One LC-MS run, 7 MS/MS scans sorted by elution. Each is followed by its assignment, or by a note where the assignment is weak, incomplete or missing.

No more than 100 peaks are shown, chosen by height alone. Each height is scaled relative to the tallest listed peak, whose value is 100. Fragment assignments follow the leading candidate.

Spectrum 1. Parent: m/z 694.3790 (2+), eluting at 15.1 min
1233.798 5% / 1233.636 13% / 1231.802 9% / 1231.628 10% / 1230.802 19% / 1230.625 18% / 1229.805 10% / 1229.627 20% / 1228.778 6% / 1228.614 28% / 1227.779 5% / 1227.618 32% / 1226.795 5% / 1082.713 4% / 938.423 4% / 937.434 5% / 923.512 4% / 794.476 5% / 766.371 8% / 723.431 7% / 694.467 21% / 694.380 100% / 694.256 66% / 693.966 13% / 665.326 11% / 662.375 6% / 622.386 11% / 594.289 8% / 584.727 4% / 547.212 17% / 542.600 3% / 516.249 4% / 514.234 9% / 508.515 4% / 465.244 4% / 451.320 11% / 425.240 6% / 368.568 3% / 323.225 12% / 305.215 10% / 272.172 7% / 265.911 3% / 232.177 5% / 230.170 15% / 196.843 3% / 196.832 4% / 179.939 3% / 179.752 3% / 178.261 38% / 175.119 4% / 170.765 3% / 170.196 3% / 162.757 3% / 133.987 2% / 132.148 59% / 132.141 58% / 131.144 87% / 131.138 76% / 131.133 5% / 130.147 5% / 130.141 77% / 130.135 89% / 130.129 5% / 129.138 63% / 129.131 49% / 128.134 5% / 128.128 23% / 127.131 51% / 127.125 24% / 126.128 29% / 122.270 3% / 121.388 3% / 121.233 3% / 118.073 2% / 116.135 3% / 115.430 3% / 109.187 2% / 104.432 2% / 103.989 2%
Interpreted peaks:
126.13  reporter ion
127.13  reporter ion
127.13  reporter ion
128.13  reporter ion
128.13  reporter ion
129.13  reporter ion
129.14  reporter ion
130.13  reporter ion
130.14  reporter ion
130.14  reporter ion
130.15  reporter ion
131.13  reporter ion
131.14  reporter ion
131.14  reporter ion
132.14  reporter ion
132.15  reporter ion
305.22  tag ion
451.32  y1
465.24  b1
594.29  b2
622.39  y3
665.33  b3
694.38  p++
723.43  y4
766.37  b4
794.48  y5
923.51  y6
937.43  b6
Putative peptide: [+304.2071]-C[+57.0215]EATGNK[+304.2071]
Confidence: very high, 99%
Not ruled out: n/a
Error: +0.9 ppm
Backbone bonds with an ion: 5 of 6
Source protein: Sorbin and SH3 domain containing 1 (Sorbs1, A0A668KLG2)
Observed mass: 1386.743 Da

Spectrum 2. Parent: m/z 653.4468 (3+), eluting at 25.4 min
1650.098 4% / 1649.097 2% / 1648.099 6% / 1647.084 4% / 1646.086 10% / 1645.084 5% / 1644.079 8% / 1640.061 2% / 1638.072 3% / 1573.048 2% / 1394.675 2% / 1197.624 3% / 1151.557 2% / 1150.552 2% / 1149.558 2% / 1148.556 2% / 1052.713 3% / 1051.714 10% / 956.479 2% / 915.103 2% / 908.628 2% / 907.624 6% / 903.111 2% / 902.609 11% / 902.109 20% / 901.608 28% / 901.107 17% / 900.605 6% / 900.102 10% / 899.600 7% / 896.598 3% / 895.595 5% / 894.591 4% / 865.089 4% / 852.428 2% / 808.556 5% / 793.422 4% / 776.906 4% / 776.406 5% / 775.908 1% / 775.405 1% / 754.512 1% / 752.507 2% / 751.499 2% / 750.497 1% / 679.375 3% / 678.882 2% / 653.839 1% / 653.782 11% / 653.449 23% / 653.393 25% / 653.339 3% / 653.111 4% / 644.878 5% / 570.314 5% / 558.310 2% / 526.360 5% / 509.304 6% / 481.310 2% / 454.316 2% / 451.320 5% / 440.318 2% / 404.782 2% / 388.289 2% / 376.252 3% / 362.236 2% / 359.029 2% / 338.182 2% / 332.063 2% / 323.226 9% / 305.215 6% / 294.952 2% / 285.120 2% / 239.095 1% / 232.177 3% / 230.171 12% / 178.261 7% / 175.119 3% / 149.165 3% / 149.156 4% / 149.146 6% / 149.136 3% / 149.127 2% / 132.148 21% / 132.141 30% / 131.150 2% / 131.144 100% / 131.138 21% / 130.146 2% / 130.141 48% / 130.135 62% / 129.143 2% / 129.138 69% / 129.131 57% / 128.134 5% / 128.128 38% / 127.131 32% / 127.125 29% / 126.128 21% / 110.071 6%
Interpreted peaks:
126.13  reporter ion
127.13  reporter ion
127.13  reporter ion
128.13  reporter ion
128.13  reporter ion
129.13  reporter ion
129.14  reporter ion
129.14  reporter ion
130.14  reporter ion
130.14  reporter ion
130.15  reporter ion
131.14  reporter ion
131.14  reporter ion
131.15  reporter ion
132.14  reporter ion
132.15  reporter ion
305.22  tag ion
376.25  b1
404.78  b2++
451.32  y1
454.32  b3++
526.36  y4++
653.45  p+++
653.78  p+++ M+1
754.51  b6++
808.56  b2
907.62  b3
908.63  b3 M+1
1051.71  y4
1052.71  y4 M+1
Putative peptide: [+304.2071]-AK[+304.2071]VPAK[+304.2071]K[+304.2071]
Confidence: high, 90%
Not ruled out: n/a
Error: -0.4 ppm
Backbone bonds with an ion: 4 of 6
Observed mass: 1957.319 Da

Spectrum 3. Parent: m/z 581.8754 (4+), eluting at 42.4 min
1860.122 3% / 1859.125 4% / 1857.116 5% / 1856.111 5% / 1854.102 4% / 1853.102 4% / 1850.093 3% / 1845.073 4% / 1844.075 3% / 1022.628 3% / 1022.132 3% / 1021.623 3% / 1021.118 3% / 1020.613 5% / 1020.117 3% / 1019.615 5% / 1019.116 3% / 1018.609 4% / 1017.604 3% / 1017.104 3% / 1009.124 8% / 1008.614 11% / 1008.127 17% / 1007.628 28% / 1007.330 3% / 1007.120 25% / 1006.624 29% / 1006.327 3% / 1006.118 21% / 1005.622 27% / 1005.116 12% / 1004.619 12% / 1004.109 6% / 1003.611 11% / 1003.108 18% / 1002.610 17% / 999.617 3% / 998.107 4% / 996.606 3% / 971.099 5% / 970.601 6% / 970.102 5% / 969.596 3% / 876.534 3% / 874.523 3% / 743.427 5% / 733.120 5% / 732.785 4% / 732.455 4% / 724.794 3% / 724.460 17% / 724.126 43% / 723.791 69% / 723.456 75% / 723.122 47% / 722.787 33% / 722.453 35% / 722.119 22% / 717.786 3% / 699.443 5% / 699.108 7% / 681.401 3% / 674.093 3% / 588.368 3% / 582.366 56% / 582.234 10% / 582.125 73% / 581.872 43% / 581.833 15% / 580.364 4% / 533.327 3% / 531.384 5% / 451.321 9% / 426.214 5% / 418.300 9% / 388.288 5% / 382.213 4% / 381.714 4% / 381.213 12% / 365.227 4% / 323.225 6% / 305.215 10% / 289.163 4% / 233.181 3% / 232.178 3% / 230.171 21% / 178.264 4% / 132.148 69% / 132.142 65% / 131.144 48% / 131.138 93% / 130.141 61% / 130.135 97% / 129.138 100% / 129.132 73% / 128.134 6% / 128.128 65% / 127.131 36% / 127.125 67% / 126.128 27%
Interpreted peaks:
126.13  reporter ion
127.13  reporter ion
127.13  reporter ion
128.13  reporter ion
128.13  reporter ion
129.13  reporter ion
129.14  reporter ion
130.14  reporter ion
130.14  reporter ion
131.14  reporter ion
131.14  reporter ion
132.14  reporter ion
132.15  reporter ion
305.22  tag ion
418.30  b1
451.32  y1
531.38  b2
581.87  p++++
582.13  p++++ M+1
588.37  y4++
681.40  y6++
743.43  y3
Putative peptide: [+304.2071]-LIK[+304.2071]GEK[+304.2071]YEK[+304.2071]
Confidence: high, 90%
Not ruled out: n/a
Error: +4.4 ppm
Backbone bonds with an ion: 6 of 8
Source protein: Succinyl-CoA:3-ketoacid coenzyme A transferase 1, mitochondrial (Oxct1, Q9D0K2)
Observed mass: 2323.472 Da

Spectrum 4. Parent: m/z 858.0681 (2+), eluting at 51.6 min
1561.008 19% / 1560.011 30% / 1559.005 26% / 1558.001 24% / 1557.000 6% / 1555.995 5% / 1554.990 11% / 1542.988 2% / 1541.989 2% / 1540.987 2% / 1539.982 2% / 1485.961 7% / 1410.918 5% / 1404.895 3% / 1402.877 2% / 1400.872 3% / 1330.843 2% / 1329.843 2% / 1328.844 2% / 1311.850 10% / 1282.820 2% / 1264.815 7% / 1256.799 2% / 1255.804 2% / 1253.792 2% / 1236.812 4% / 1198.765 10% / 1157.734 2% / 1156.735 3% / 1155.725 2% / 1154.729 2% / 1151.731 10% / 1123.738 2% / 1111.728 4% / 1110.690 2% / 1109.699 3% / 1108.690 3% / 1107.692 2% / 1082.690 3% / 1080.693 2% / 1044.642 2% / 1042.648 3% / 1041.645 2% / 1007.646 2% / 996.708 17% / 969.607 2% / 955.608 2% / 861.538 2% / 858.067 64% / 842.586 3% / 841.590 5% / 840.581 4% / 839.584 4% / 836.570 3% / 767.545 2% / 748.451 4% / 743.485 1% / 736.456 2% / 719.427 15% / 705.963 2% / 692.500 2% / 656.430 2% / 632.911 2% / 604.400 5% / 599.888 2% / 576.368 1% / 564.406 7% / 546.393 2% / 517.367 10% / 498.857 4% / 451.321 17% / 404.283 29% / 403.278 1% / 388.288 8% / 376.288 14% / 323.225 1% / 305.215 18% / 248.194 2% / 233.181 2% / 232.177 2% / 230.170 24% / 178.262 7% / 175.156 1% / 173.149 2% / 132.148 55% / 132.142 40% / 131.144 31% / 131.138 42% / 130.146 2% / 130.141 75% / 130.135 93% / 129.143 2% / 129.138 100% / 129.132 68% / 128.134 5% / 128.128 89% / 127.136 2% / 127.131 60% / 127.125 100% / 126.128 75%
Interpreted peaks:
126.13  reporter ion
127.13  reporter ion
127.13  reporter ion
127.14  reporter ion
128.13  reporter ion
128.13  reporter ion
129.13  reporter ion
129.14  reporter ion
129.14  reporter ion
130.14  reporter ion
130.14  reporter ion
130.15  reporter ion
131.14  reporter ion
131.14  reporter ion
132.14  reporter ion
132.15  reporter ion
305.22  tag ion
376.29  a1
404.28  b1
451.32  y1
517.37  b2
546.39  y2-H2O
564.41  y2
576.37  b5++
599.89  y5++
604.40  b3
632.91  b6++
656.43  y6++
719.43  b4
748.45  internal LSDK[+304.2071]
858.07  p++
996.71  y3
1111.73  y4
1123.74  a5
1151.73  b5
1198.77  y5
1236.81  a6
1264.82  b6
1311.85  y6
Putative peptide: [+304.2071]-VLSDK[+304.2071]LK[+304.2071]
Confidence: very high, 99%
Not ruled out: n/a
Error: +2.5 ppm
Backbone bonds with an ion: 6 of 6
Source protein: Tropomyosin alpha-1 chain (Tpm1, P58771)
Observed mass: 1714.122 Da

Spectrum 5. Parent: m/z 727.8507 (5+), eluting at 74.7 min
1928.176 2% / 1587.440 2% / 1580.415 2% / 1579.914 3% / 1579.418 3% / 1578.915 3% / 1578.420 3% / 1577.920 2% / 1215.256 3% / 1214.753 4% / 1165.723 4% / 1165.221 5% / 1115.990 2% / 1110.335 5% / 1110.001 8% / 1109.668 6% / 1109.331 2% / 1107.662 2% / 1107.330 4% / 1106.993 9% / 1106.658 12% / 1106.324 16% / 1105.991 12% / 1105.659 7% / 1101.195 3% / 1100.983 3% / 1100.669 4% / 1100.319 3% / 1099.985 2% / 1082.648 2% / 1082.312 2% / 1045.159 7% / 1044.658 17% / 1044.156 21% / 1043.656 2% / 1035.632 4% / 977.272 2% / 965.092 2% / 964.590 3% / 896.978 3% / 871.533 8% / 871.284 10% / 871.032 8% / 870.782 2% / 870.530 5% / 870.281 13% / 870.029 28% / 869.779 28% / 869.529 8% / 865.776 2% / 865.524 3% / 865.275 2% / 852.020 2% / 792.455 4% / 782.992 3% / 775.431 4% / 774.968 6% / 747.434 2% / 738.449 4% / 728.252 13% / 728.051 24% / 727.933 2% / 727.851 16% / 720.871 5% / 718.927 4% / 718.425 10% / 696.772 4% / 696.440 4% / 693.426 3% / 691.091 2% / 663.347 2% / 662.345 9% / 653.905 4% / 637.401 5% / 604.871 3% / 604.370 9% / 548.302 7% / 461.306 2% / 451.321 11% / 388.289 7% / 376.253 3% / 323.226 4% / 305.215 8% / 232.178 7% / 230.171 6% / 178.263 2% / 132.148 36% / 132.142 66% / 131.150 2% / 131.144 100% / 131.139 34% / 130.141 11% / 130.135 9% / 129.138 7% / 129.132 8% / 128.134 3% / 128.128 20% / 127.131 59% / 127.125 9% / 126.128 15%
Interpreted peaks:
126.13  reporter ion
127.13  reporter ion
127.13  reporter ion
128.13  reporter ion
128.13  reporter ion
129.13  reporter ion
129.14  reporter ion
130.14  reporter ion
130.14  reporter ion
131.14  reporter ion
131.14  reporter ion
131.15  reporter ion
132.14  reporter ion
132.15  reporter ion
305.22  tag ion
376.25  b1
451.32  y1
548.30  b3
604.37  b6++
604.87  b6++ M+1
637.40  y2
653.91  b7++
662.35  b4
663.35  b4 M+1
691.09  b14+++
696.44  y13+++
696.77  y13+++ M+1
718.43  b8++
718.93  b8++ M+1
727.85  p^5
728.05  p^5 M+1
728.25  p^5 M+2
738.45  y3
747.43  a5
774.97  b9++
775.43  b5
782.99  y8++
1044.16  y13++
1044.66  y13++ M+1
1045.16  y13++ M+2
1165.22  y15++
1165.72  y15++ M+1
1214.75  y16++
1215.26  y16++ M+1
Putative peptide: [+304.2071]-AGDNIK[+304.2071]VEIPVLGRPK[+304.2071]PTVTWK[+304.2071]
Confidence: very high, 99%
Not ruled out: n/a
Error: +2.5 ppm
Backbone bonds with an ion: 12 of 21
Source protein: Titin (Ttn, A2ASS6)
Observed mass: 3634.217 Da

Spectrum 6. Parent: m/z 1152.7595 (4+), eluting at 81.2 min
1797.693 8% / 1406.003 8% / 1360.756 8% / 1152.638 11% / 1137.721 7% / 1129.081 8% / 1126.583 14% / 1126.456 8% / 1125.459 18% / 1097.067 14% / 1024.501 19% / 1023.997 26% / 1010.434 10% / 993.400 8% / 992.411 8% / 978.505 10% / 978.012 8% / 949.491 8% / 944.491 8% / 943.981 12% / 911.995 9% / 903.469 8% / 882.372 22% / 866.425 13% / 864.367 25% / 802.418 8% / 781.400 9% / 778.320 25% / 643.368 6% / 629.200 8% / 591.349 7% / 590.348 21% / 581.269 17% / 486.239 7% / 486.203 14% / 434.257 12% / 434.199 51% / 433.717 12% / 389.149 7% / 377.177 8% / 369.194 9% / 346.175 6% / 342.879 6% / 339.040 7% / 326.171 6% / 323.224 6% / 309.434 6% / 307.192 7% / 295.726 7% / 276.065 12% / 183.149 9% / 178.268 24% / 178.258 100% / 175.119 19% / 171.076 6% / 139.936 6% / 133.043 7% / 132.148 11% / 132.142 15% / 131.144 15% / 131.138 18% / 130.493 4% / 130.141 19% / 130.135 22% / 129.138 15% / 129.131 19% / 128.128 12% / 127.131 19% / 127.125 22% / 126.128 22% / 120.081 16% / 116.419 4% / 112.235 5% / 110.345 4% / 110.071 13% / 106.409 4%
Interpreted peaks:
110.07  imm H
120.08  imm F
126.13  reporter ion
127.13  reporter ion
127.13  reporter ion
128.13  reporter ion
129.13  reporter ion
129.14  reporter ion
130.14  reporter ion
130.14  reporter ion
131.14  reporter ion
131.14  reporter ion
132.14  reporter ion
132.15  reporter ion
133.04  imm C(cam)
175.12  y1
326.17  internal PLD
377.18  y3
389.15  internal LDC[+57.0215]
434.20  y4
434.26  b1
486.20  internal PLDC[+57.0215]
581.27  y5
590.35  b3
591.35  b3 M+1
781.40  b11++
866.43  b5
882.37  y8-CH4SO
943.98  b14++
944.49  b14++ M+1
949.49  b6-CH4SO
1010.43  y9-CH4SO
1024.00  b15++
1024.50  b15++ M+1
1125.46  y10-CH4SO
1126.46  y10-CH4SO M+1
1126.58  b7
1129.08  b17++
Putative peptide: [+304.2071]-EGVM[+15.9949]EFLLANHPLDC[+57.0215]PIC[+57.0215]DQGGEC[+57.0215]DLQDQSM[+15.9949]MFGSDR
Confidence: low, 60%
Not ruled out: [+304.2071]-EGVM[+15.9949]EFLLANHPLDC[+57.0215]PIC[+57.0215]DQGGEC[+57.0215]DLQDQSMM[+15.9949]FGSDR, very low, 30%
Source protein: NADH-ubiquinone oxidoreductase 75 kDa subunit, mitochondrial (Ndufs1, Q91VD9)
Observed mass: 4607.009 Da

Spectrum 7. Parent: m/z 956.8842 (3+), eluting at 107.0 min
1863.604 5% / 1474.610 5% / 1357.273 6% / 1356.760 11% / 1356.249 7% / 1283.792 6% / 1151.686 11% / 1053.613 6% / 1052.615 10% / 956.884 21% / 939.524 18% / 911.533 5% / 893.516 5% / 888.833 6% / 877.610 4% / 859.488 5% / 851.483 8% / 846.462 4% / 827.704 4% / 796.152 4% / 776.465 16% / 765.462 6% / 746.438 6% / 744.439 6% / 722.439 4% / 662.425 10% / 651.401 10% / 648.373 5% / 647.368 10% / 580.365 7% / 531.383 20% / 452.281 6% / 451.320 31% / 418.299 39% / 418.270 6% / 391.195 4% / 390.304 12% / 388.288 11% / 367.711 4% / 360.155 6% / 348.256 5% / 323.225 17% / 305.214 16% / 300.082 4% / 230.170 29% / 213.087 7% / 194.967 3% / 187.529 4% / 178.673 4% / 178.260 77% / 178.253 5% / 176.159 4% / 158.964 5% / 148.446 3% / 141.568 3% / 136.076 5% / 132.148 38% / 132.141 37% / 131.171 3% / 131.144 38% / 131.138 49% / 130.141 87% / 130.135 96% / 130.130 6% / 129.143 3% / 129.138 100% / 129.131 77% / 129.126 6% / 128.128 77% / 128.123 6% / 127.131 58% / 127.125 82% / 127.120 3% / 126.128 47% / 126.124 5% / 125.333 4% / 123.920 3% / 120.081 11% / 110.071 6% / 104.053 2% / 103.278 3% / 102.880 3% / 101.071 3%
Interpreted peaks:
104.05  imm M
120.08  imm F
126.12  reporter ion
126.13  reporter ion
127.12  reporter ion
127.13  reporter ion
127.13  reporter ion
128.12  reporter ion
128.13  reporter ion
129.13  reporter ion
129.13  reporter ion
129.14  reporter ion
129.14  reporter ion
130.13  reporter ion
130.14  reporter ion
130.14  reporter ion
131.14  reporter ion
131.14  reporter ion
132.14  reporter ion
132.15  reporter ion
136.08  imm Y
305.21  tag ion
390.30  a1
418.30  b1
451.32  y1
531.38  b2
580.37  y2
651.40  y3
662.43  b3
722.44  y4
744.44  y8++
776.47  b4
851.48  y5
859.49  y10++
911.53  a5
939.52  b5
956.88  p+++
1052.62  b6
1053.61  b6 M+1
1151.69  b7
1283.79  y6
Putative peptide: [+304.2071]-LIMNYLVTEGFK[+304.2071]EAAEK[+304.2071]
Confidence: very high, 99%
Not ruled out: n/a
Error: +0.7 ppm
Backbone bonds with an ion: 14 of 16
Source protein: Glucose-induced degradation protein 8 homolog (Gid8, Q9D7M1)
Observed mass: 2867.631 Da

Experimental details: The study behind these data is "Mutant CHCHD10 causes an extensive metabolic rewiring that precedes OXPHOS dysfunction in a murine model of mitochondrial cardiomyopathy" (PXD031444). The specimen is from Mus musculus. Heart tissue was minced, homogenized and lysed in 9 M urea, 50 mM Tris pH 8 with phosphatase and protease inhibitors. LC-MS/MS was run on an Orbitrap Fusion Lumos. Conditions of this sample: material: heart. Proteins were subjected to digestion with trypsin. Instrument used: Orbitrap Fusion Lumos. Fragmentation used: HCD.